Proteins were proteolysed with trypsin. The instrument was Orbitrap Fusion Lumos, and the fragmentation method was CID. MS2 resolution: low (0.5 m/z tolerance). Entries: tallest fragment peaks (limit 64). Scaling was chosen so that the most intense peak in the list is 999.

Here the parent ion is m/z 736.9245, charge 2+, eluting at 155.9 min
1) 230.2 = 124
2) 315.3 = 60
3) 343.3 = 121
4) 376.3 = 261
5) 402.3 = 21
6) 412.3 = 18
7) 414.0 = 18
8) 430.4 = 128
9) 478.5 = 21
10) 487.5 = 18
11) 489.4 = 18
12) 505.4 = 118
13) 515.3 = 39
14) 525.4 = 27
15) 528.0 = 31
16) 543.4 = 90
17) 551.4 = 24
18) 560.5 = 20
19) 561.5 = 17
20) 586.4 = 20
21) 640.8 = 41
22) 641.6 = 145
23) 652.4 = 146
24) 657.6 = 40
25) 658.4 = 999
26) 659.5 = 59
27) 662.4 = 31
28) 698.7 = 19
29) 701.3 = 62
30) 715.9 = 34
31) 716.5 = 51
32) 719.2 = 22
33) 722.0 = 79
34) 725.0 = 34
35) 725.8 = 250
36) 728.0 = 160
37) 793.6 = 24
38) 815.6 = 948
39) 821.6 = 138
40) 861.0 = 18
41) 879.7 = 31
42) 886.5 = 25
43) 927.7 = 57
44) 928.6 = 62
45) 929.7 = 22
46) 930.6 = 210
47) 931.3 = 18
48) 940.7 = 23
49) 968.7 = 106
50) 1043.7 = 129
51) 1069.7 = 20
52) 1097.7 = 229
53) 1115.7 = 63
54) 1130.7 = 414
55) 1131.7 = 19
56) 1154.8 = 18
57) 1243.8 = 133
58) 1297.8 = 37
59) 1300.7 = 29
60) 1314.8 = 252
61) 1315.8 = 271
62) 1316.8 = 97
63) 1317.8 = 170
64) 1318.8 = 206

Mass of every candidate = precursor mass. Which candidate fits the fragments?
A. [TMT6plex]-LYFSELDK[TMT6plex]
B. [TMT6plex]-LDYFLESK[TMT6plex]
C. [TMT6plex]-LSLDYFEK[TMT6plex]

C, namely [TMT6plex]-LSLDYFEK[TMT6plex]. Matched ions (b and y): 4 for A, 4 for B and 14 for C.

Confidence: very strong, 99%
Labelled peaks:
- y1+, 376.3
- y2+, 505.4
- y3+, 652.4
- y4+, 815.6
- y5+, 930.6
- y6+, 1043.7
- y7+, 1130.7
- b1+, 343.3
- b2+, 430.4
- b3+, 543.4
- b4+, 658.4
- b5+, 821.6
- b6+, 968.7
- b7+, 1097.7
- b3-H2O+, 525.4
- a1+, 315.3
- a2+, 402.3
- a3+, 515.3
- a5+, 793.6
- a6+, 940.7
- p-H2O++, 728.0
- b4+ 13C, 659.5
- y7+ 13C, 1131.7